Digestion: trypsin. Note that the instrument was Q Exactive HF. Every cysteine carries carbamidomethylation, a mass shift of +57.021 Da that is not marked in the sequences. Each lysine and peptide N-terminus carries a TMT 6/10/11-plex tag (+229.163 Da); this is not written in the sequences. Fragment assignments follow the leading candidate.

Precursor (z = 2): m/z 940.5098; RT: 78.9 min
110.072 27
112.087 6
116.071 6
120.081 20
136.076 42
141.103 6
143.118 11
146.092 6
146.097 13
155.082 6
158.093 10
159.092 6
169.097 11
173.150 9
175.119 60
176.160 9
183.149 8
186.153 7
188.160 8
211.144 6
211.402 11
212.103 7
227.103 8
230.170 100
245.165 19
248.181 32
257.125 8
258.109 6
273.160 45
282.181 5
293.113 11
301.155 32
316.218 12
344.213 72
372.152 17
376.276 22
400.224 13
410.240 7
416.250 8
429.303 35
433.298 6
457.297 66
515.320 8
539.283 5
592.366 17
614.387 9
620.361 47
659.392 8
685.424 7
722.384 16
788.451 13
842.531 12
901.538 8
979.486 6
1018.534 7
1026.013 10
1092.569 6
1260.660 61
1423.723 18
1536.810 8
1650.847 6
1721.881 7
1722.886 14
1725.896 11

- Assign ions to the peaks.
  175.12 [y1 +R], 722.38 [y6], 979.49 [y8 +QE], 1092.57 [y9 +L], 1260.66 [y11 +PA], 1423.72 [y12 +Y], 1536.81 [y13 +L], 344.21 [b1 +N], 457.30 [b2 +L], 620.36 [b3 +Y], 788.45 [b5 +PA], 901.54 [b6 +L], 158.09 [y1-NH3], 316.22 [a1], 429.30 [a2], 592.37 [a3], 141.10 [internal PA-CO], 169.10 [internal PA], 258.11 [internal QE], 282.18 [internal PAL], 410.24 [internal PALQ], 539.28 [internal PALQE], 112.09 [Imm-R-NH3], 120.08 [Imm-F], 136.08 [Imm-Y], 230.17 [cleaved tag]

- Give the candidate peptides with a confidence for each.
  #1 NLYPALQEFGLTER - 99%

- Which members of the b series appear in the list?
  b1, b2, b3, b5 and b6.